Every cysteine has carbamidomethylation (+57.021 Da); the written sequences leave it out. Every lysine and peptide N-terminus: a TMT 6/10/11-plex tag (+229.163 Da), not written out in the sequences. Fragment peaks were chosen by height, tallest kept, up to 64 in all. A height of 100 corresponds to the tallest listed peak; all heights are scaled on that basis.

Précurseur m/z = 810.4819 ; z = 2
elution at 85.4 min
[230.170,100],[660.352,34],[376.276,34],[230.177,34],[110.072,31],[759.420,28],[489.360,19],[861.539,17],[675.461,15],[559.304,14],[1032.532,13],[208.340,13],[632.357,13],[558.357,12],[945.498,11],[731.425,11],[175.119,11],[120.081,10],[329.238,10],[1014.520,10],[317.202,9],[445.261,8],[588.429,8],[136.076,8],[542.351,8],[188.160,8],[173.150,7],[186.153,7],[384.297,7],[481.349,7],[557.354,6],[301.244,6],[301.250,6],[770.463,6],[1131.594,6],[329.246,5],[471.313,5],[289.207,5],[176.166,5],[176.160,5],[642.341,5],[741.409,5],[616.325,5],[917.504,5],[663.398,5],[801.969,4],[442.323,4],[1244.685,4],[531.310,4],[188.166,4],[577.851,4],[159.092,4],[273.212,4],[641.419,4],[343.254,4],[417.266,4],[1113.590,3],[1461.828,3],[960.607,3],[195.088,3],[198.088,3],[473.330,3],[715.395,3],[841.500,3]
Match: SQNTVWSVIK
Assignment confidence: 0.99
Next best: none
Molecular formula: C68[13C]8H124N16[15N]2O20; Calculated mass: 1618.9448 Da; Share of listed intensity explained: 60%; Bond coverage: 9 of 9; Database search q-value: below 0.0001; Protein match: Mitochondrial ornithine transporter 1 (SLC25A15, Q9Y619); Location: 149-158; Protein's organism: Homo sapiens; Observed mass: 1618.949 Da; Stretches of unproven order: none
Peaks accounted for:
376.276,y1
489.360,y2
588.429,y3
675.461,y4
861.539,y5
960.607,y6
317.202,b1
445.261,b2
559.304,b3
660.352,b4
759.420,b5
945.498,b6
1032.532,b7
1131.594,b8
1244.685,b9
642.341,b4-H2O
741.409,b5-H2O
1014.520,b7-H2O
1113.590,b8-H2O
289.207,a1
417.266,a2
531.310,a3
632.357,a4
731.425,a5
917.504,a6
801.969,precursor-NH3²⁺
159.092,W immonium
230.170,intact tag

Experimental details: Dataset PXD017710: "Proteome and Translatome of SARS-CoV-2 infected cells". Sample species: Homo sapiens. Methanol/chloroform precipitation, urea lysis, LysC/trypsin digestion, C18 SepPak desalting, TMT labelling, pooling, high-pH reversed-phase fractionation (8 fractions); Q Exactive HF. Sample details: run type: fraction series; material: cells; fraction: 7. Digestion: trypsin. Fragment spectra were generated by HCD and measured on Q Exactive HF.